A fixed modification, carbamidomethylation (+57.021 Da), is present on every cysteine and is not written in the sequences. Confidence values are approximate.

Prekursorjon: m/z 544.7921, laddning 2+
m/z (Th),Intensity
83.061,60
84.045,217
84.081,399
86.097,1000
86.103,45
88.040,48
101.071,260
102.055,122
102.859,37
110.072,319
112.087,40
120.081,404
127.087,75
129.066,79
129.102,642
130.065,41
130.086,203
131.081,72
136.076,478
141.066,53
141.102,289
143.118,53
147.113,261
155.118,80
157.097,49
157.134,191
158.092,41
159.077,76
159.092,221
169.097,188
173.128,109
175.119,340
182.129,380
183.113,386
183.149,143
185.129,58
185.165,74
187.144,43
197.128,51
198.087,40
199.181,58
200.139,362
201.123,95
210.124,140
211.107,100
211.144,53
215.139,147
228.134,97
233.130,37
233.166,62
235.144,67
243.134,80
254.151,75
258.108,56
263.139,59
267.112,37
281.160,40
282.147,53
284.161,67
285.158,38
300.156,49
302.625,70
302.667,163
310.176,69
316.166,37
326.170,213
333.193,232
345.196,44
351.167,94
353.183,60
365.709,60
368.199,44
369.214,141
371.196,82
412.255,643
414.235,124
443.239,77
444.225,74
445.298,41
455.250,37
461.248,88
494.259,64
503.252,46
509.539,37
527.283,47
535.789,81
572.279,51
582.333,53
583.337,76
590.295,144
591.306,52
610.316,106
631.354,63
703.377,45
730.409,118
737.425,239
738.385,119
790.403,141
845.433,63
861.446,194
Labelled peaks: {"86.097": "immonium L/I", "129.102": "y1-H2O", "84.081": "immonium K-NH3", "200.139": "a2", "147.113": "y1", "101.071": "a1", "333.193": "y2", "159.092": "immonium W", "84.045": "immonium E-H2O", "130.086": "y1-NH3", "861.446": "y7", "590.295": "y4", "790.403": "y6", "210.124": "b2-H2O", "102.055": "immonium E", "738.385": "b7-H2O", "610.316": "b6-H2O", "211.107": "b2-NH3", "228.134": "b2", "461.248": "y3", "535.789": "prec-H2O 2+", "443.239": "y3-H2O", "444.225": "y3-NH3", "282.147": "b3-NH3", "572.279": "y4-H2O", "703.377": "y5", "281.160": "b3-H2O", "316.166": "y2-NH3"}
Proposed sequence: QVASLEQWK
Posterior probability: 0.99
Chemical formula: C49H77N13O15 | From protein: Protein hook 3 (EmuJ_001149400, A0A068YGK0) | Protein positions: 309-317 | Observed mass: 1087.570 Da | Residues the ladder does not order: Q1-V2

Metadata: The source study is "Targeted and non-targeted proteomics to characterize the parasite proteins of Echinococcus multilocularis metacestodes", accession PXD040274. Derived from Echinococcus multilocularis. Recorded for this sample: material: metacestode vesicle tissue; method: nanoLC C18, Q Exactive, data-dependent label-free. Enzyme used for proteolysis: trypsin. Fragmentation mode: HCD.